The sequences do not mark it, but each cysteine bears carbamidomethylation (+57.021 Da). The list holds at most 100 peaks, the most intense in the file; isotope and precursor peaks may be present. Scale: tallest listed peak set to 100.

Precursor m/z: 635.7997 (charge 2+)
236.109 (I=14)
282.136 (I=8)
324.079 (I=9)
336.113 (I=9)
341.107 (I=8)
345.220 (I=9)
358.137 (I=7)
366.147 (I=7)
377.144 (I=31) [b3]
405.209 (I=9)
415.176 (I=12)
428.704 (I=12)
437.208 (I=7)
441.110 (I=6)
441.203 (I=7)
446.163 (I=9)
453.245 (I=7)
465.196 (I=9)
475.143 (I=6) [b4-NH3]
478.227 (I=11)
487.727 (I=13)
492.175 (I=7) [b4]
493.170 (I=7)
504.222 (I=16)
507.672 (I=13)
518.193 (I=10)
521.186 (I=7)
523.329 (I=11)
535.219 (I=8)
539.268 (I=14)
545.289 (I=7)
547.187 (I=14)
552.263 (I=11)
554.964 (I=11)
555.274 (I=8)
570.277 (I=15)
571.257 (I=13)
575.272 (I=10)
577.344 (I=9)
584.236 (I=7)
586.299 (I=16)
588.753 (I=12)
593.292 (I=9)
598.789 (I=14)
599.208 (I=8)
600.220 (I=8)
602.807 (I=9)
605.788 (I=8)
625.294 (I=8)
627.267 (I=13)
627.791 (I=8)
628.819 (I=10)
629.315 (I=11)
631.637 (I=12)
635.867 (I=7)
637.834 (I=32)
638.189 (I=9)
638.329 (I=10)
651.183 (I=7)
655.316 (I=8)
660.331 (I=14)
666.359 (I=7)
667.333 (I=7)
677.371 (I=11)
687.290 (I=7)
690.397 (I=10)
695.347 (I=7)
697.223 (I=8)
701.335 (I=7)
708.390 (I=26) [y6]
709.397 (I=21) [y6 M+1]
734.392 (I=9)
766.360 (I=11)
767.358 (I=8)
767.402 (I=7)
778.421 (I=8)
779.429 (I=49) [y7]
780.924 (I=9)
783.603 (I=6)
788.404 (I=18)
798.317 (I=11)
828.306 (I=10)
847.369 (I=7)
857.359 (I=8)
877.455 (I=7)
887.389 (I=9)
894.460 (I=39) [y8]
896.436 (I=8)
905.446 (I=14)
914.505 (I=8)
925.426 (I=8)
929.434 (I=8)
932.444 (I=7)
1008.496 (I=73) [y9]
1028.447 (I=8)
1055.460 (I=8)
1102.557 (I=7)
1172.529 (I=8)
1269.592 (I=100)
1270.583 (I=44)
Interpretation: DFNDAGELVYK - 90%
Elemental formula: C57H83N13O20
Monoisotopic mass: 1269.5877 Da
Error: -2.3 ppm
Bonds covered: 4 of 10
Measured neutral mass: 1269.585 Da
Order not fixed by the main ion series: D1-F2, G6-K11

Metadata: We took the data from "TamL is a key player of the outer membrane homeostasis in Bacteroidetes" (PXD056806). This one is from Flavobacterium johnsoniae. Conditions of this sample: medium: CYE medium. Digestion was done with trypsin. The mass spectrometer was timsTOF Pro.